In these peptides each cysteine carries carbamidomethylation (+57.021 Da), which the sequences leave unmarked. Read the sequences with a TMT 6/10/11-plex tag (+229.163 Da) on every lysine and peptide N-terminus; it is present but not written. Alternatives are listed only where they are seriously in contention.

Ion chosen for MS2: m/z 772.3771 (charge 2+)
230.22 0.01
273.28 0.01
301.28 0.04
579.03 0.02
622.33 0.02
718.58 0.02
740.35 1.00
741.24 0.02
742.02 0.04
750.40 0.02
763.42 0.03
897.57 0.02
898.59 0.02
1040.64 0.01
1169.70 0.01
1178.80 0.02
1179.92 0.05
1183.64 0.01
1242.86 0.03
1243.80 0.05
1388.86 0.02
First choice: MGMFNTEESIR [0.80] or none of these [0.20]
Ion assignments:
mz,ion
763.42,precursor-H2O++
1040.64,b7
1169.70,b8

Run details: The biological source of the sample is Paratrimastix pyriformis. Differential centrifugation fractions (9 pellets plus cytosol); SP3 trypsin digestion; TMT10plex labelling; pooled and high-pH reversed-phase fractionated into 8 fractions; nanoLC on 50 cm EASY-Spray column, Orbitrap Fusion SPS-MS3. Experimental condition: material: cells; tmt channels: differential centrifugation subcellular fractions (LOPIT). Proteins were digested with trypsin. The peptide ions were fragmented by CID; the mass spectrometer was Orbitrap Fusion. MS2 resolution: low (0.5 m/z tolerance).